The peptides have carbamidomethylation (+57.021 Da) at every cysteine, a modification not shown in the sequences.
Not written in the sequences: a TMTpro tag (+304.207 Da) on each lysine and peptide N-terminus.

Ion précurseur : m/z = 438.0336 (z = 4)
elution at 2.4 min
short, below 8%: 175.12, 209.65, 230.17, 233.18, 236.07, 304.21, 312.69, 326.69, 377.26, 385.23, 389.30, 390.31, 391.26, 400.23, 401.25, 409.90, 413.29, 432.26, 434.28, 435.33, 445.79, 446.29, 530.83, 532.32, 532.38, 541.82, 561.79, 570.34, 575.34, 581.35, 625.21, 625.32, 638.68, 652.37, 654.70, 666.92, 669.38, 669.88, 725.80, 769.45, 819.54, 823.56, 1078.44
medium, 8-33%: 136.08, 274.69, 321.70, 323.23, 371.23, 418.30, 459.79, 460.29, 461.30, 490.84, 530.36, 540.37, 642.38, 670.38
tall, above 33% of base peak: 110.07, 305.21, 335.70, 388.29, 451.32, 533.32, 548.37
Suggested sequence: IDHVKPK (firm, 99%)
Elemental formula: C62[13C]21H140N14[15N]6O19; Theoretical neutral mass: 1748.1130 Da; Precursor mass error: -4.4 ppm; Matched intensity: 60%; Bonds covered: 6 of 6; From protein: Acyl-CoA synthetase short-chain family member 3, mitochondrial (ACSS3, Q9H6R3); Location: 211-217; Species: Homo sapiens; Order taken from the database: none
Annotated peaks: 110.07 = imm. H, 274.69 = y2^2, 305.21 = cleaved tag, 326.69 = b3-H2O^2, 335.70 = b3^2, 385.23 = b4^2, 390.31 = a1, 401.25 = b5^3, 418.30 = b1, 451.32 = y1, 490.84 = y3^2, 530.36 = y2-H2O, 532.38 = int VK, 533.32 = b2, 540.37 = y4^2, 548.37 = y2, 642.38 = a3, 652.37 = b3-H2O, 670.38 = b3, 769.45 = b4

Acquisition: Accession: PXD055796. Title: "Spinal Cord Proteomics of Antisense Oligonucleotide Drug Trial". The biological material was derived from Homo sapiens. Sample details: run type: fraction series; material: spinal cord tissue; extract: high-pH reversed-phase peptide fraction; fraction: 23. Digestion of the proteins employed trypsin. Instrument: Orbitrap Astral; fragmentation: HCD.